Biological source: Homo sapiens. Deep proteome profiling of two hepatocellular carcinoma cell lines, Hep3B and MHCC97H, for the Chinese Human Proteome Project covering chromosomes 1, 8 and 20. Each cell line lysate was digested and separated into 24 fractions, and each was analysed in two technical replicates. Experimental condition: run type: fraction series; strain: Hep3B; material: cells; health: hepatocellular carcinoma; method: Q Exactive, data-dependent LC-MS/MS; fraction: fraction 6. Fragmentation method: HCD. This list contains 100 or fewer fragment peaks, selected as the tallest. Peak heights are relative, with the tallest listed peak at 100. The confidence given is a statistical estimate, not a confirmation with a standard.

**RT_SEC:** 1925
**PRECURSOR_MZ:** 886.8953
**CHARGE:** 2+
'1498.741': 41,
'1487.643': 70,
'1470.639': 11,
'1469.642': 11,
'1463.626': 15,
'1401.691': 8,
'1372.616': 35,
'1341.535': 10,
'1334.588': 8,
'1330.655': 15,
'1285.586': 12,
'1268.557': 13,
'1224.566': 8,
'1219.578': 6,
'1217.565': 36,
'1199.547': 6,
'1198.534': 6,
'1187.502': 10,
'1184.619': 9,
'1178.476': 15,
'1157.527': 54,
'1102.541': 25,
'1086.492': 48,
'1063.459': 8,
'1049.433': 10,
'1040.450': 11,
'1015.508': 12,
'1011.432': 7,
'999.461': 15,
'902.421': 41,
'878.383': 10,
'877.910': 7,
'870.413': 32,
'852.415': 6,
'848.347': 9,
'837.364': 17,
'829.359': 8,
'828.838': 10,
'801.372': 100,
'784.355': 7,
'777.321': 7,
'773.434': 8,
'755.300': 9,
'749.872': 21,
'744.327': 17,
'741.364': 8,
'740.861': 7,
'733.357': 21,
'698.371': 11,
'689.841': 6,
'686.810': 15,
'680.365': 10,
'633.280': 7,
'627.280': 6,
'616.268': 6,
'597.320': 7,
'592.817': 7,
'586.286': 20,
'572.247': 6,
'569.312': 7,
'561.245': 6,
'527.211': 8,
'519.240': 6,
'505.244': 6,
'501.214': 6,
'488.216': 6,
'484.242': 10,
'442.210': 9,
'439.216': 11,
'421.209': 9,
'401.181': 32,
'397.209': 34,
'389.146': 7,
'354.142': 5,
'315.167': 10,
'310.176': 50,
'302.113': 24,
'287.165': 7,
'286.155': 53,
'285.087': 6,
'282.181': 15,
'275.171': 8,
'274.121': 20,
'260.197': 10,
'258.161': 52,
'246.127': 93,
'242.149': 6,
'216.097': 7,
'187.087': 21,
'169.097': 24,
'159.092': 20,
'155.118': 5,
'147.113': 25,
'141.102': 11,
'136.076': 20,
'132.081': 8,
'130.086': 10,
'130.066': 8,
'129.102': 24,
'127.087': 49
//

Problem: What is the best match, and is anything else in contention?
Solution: VWDSQASEHFFEYK
Estimated confidence: 0.99
Also possible: none

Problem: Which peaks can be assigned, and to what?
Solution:
* 129.102 = y1-18
* 130.086 = y1-17
* 136.076 = imm(Y)
* 147.113 = y1
* 159.092 = imm(W)
* 216.097 = internal SQ
* 258.161 = a2
* 274.121 = internal WD-28
* 286.155 = b2
* 302.113 = internal WD
* 310.176 = y2
* 354.142 = internal SEH
* 389.146 = internal WDS
* 401.181 = b3
* 421.209 = y3-18
* 439.216 = y3
* 488.216 = b4
* 561.245 = internal EHFF
* 586.286 = y4
* 616.268 = b5
* 686.810 = y11(2+)
* 733.357 = y5
* 744.327 = y12(2+)
* 837.364 = y13(2+)
* 852.415 = y6-18
* 870.413 = y6
* 878.383 = parent-17(2+)
* 999.461 = y7
* 1040.450 = b9
* 1086.492 = y8
* 1157.527 = y9
* 1187.502 = b10
* 1268.557 = y10-17
* 1285.586 = y10
* 1334.588 = b11
* 1372.616 = y11
* 1463.626 = b12
* 1469.642 = y12-18
* 1470.639 = y12-18 M+1
* 1487.643 = y12

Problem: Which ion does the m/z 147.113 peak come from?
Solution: Ion: y1. m/z: 147.113. Corresponds to the last residue (K), charge 1+.

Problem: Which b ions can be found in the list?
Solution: b2, b3, b4, b5, b9, b10, b11 and b12.

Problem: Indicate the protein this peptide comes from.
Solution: Chitinase domain-containing protein 1 (CHID1, Q9BWS9), residues 333 to 346.